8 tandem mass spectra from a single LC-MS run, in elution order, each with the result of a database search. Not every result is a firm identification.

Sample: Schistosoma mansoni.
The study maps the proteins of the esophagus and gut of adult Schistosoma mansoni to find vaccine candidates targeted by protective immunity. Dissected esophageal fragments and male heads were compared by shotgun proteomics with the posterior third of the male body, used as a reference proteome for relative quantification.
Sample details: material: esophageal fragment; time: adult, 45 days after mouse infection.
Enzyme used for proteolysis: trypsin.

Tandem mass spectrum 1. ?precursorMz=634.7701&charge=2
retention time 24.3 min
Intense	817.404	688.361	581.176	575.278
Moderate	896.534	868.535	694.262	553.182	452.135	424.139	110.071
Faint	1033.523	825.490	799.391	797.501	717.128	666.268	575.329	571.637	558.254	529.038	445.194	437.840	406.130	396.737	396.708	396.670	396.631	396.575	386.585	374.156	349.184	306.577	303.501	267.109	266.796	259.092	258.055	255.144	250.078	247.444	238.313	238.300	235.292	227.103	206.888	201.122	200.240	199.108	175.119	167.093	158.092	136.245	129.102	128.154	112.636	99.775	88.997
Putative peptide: C[Carbamidomethyl]N[Ammonia-loss]GHELPESSR (75%) / something else (25%)
Peak identities: 175.119 y1, 349.184 y3, 575.278 y5, 688.361 y6, 817.404 y7, 258.055 b2, 452.135 b4, 581.176 b5, 694.262 b6, 158.092 y1-NH3, 558.254 y5-NH3, 799.391 y7-H2O, 424.139 a4, 553.182 a5, 666.268 a6, 199.108 internal PE-CO, 227.103 internal PE, 267.109 internal HE, 110.071 immonium H

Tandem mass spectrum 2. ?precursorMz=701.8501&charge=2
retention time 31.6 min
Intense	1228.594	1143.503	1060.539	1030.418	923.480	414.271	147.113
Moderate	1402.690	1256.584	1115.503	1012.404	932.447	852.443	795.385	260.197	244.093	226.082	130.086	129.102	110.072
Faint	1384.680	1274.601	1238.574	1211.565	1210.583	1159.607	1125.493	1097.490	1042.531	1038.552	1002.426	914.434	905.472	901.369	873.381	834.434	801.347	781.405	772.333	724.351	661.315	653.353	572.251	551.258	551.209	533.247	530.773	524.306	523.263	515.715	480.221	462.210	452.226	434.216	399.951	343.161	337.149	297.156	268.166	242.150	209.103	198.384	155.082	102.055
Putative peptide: ENVHAAQEELLK with a sodium ion in place of a proton (+21.982 Da) (unlocalised) (90%)
Species: Schistosoma mansoni
Peak identities: 147.113 y1, 260.197 y2, 653.353 y5, 781.405 y6, 852.443 y7, 923.480 y8, 1060.539 y9, 530.773 y9++, 1159.607 y10, 244.093 b2, 343.161 b3, 480.221 b4, 551.258 b5, 901.369 b8, 1030.418 b9, 515.715 b9++, 1143.503 b10, 572.251 b10++, 1256.584 b11, 129.102 y1-H2O, 130.086 y1-NH3, 834.434 y7-H2O, 905.472 y8-H2O, 1042.531 y9-H2O, 226.082 b2-H2O, 462.210 b4-H2O, 533.247 b5-H2O, 1012.404 b9-H2O, 1125.493 b10-H2O, 1238.574 b11-H2O, 102.055 a1, 452.226 a4, 523.263 a5, 873.381 a8, 1002.426 a9, 1115.503 a10, 1228.594 a11, 1402.690 p, 209.103 internal HA, 110.072 immonium H

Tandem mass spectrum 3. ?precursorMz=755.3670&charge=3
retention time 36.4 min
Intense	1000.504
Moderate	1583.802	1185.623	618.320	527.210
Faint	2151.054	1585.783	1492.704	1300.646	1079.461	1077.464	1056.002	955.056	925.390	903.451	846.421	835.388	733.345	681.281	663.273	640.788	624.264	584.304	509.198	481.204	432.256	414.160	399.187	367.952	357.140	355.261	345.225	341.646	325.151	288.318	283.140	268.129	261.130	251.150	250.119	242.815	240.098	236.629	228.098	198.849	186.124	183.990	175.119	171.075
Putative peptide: GPP[Oxidation]GPSGDP[Oxidation]GIDGKPGLDGESGLR (50%) / GP[Oxidation]PGPSGDP[Oxidation]GIDGKPGLDGESGLR (20%) / something else (30%)
Localization is not certain.
Peak identities, taking the likeliest candidate: 175.119 y1, 345.225 y3, 432.256 y4, 618.320 y6, 733.345 y7, 903.451 y9, 1000.504 y10, 1185.623 y12, 1300.646 y13, 1583.802 y16, 268.129 b3, 325.151 b4, 681.281 b8, 1079.461 b12, 584.304 y12-H2O++, 250.119 b3-H2O, 663.273 b8-H2O, 171.075 internal P[Oxidation]G, 186.124 internal GK, 357.140 internal PSGD, 399.187 internal DP[Oxidation]GI, 527.210 internal P[Oxidation]GPSGD

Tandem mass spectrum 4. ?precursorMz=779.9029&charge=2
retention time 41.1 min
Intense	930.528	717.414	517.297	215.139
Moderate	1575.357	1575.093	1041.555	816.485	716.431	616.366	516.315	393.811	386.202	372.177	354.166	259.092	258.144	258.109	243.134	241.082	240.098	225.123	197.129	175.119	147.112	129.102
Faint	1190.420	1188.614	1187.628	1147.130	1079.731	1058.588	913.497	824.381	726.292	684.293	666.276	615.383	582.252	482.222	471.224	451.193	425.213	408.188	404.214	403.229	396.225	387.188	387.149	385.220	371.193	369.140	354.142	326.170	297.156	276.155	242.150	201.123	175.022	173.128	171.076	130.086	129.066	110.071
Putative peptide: ELEEQNVTVLQQ[Deamidated]K (98%)
Calculated monoisotopic mass: 1557.7886 Da
Matched intensity: 71%
Peak identities: 147.112 y1, 276.155 y2, 404.214 y3, 517.297 y4, 616.366 y5, 717.414 y6, 816.485 y7, 930.528 y8, 1058.588 y9, 1187.628 y10, 243.134 b2, 372.177 b3, 129.102 y1-H2O, 130.086 y1-NH3, 258.144 y2-H2O, 386.202 y3-H2O, 387.188 y3-NH3, 913.497 y8-NH3, 1041.555 y9-NH3, 225.123 b2-H2O, 354.166 b3-H2O, 726.292 b6-NH3, 824.381 b7-H2O, 215.139 a2, 173.128 internal VT-CO, 201.123 internal VT, 240.098 internal EQ-H2O, 241.082 internal EE-H2O, 242.150 internal LQ, 258.109 internal EQ, 259.092 internal EE, 369.140 internal EEQ-H2O, 371.193 internal LQQ[Deamidated], 387.149 internal EEQ

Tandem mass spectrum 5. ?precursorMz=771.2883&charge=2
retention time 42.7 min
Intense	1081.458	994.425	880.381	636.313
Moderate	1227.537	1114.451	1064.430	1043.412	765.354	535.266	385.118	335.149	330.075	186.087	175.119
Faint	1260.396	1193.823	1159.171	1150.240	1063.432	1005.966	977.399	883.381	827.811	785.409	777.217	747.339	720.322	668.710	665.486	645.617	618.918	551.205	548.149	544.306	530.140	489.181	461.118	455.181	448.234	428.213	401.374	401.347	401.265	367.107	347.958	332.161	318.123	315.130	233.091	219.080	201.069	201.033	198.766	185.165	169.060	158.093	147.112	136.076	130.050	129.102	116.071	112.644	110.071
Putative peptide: C[Pyro-carbamidomethyl]GEMSNDETSIC[Carbamidomethyl]R (75%) / something else (25%)
Peak identities: 175.119 y1, 335.149 y2, 448.234 y3, 535.266 y4, 636.313 y5, 765.354 y6, 880.381 y7, 994.425 y8, 1081.458 y9, 201.033 b2, 330.075 b3, 461.118 b4, 548.149 b5, 777.217 b7, 158.093 y1-NH3, 318.123 y2-NH3, 747.339 y6-H2O, 977.399 y8-NH3, 1064.430 y9-NH3, 530.140 b5-H2O, 201.069 internal MS-H2O, 219.080 internal MS

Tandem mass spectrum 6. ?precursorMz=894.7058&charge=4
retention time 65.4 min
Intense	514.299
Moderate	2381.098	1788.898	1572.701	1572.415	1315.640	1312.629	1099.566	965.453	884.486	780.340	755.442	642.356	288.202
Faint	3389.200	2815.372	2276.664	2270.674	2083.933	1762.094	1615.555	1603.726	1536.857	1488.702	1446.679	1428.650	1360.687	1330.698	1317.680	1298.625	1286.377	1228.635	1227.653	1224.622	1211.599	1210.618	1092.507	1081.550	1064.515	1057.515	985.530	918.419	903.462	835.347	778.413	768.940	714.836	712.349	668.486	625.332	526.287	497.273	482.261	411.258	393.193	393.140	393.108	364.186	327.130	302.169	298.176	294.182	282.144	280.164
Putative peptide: GLKNEELDKVTPVLTDSAAFMSENTEIQPEIR with an M+1 precursor (90%)
Calculated monoisotopic mass: 3573.7872 Da
Matched intensity: 55%
Species: Schistosoma mansoni
Peak identities: 288.202 y2, 514.299 y4, 642.356 y5, 755.442 y6, 884.486 y7, 985.530 y8, 1099.566 y9, 1228.635 y10, 1315.640 y11, 1446.679 y12, 1227.653 b11, 1536.857 b14, 768.940 b14++, 497.273 y4-NH3, 625.332 y5-NH3, 1081.550 y9-H2O, 1211.599 y10-NH3, 1298.625 y11-NH3, 714.836 y12-H2O++, 1210.618 b11-NH3, 280.164 internal VTP-H2O, 298.176 internal VTP, 411.258 internal TPVL, 526.287 internal PVLTD

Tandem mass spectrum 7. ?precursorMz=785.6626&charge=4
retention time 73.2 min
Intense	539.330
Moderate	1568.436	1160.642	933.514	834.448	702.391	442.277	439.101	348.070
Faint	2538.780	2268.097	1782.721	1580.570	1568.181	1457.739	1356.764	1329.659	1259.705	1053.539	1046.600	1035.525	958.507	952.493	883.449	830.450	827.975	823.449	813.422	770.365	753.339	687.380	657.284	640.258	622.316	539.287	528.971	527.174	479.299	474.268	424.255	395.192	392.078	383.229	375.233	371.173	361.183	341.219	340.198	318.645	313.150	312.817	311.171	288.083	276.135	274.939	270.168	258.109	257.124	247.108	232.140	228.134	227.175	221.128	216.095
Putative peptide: N[Deamidated]GDAANILLVPNKPLC[Carbamidomethyl]LETFQQYPPLGR (80%) / something else (20%)
Peak identities: 232.140 y2, 442.277 y4, 539.330 y5, 270.168 y5++, 702.391 y6, 830.450 y7, 958.507 y8, 288.083 b3, 657.284 b7, 770.365 b8, 883.449 b9, 813.422 y7-NH3, 527.174 b6-NH3, 640.258 b7-NH3, 753.339 b8-NH3, 257.124 internal AAN, 258.109 internal DAA, 311.171 internal VPN, 340.198 internal PNK, 341.219 internal NIL, 371.173 internal PLC[Carbamidomethyl], 424.255 internal LVPN

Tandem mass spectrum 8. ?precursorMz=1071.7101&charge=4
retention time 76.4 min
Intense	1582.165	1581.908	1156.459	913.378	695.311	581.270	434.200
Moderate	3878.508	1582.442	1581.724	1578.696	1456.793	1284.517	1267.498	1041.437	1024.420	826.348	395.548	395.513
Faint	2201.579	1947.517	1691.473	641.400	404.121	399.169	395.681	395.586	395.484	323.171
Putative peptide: EGVMEFLLVNHPLDC[Carbamidomethyl]PIC[Carbamidomethyl]DQGGEC[Carbamidomethyl]DLQDQSMNFGSDR with an M+1 precursor (35%) / EGVMEFLLVN[Deamidated]HPLDC[Carbamidomethyl]PIC[Carbamidomethyl]DQGGEC[Carbamidomethyl]DLQDQSMNFGSDR (20%) / something else (45%)
Deamidation and a 13C precursor both add about 1 Da.
Peak identities, taking the likeliest candidate: 434.200 y4, 581.270 y5, 695.311 y6, 826.348 y7, 913.378 y8, 1041.437 y9, 1156.459 y10, 1284.517 y11, 1024.420 y9-NH3, 1267.498 y11-NH3, 399.169 b4-H2O, 404.121 internal C[Carbamidomethyl]DQ